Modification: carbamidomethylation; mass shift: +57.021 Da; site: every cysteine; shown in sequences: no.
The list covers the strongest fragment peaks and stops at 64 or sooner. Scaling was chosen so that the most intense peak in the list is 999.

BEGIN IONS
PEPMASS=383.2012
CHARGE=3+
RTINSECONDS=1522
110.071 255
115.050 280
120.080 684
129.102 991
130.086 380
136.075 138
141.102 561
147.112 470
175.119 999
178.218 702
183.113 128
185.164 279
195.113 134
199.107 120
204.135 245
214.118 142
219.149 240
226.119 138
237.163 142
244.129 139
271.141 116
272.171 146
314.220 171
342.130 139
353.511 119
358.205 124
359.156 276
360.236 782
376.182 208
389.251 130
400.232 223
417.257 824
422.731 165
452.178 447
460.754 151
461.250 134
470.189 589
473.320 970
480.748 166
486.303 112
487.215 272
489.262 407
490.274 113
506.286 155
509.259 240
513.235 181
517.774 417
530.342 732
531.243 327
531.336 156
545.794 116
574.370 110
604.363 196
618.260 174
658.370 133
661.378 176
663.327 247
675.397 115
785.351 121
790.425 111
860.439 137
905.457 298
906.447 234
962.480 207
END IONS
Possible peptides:
- KDDQMLK(gg)R (firm, 99%)
PTMs: a diglycine remnant of ubiquitin on K7; Elemental formula: C46H82N16O16S; Theoretical neutral mass: 1146.5815 Da; Matched intensity: 25%; Organism: Homo sapiens; Observed mass: 1146.582 Da; Order taken from the database: K1-D2
Fragment ions:
- y1, 175.119
- y2, 417.257
- y3, 530.342
- y4, 661.378
- b2, 244.129
- b3, 359.156
- b4, 487.215
- b5, 618.260
- y2-NH3, 400.232
- b2-H2O, 226.119
- b3-NH3, 342.130
- b4-NH3, 470.189

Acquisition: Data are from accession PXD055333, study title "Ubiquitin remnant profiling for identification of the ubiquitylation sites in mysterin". The sample analysed here came from Homo sapiens. The protein sample was treated with trypsin for digestion. The peptide ions were fragmented by HCD; the mass spectrometer was Orbitrap Fusion Lumos.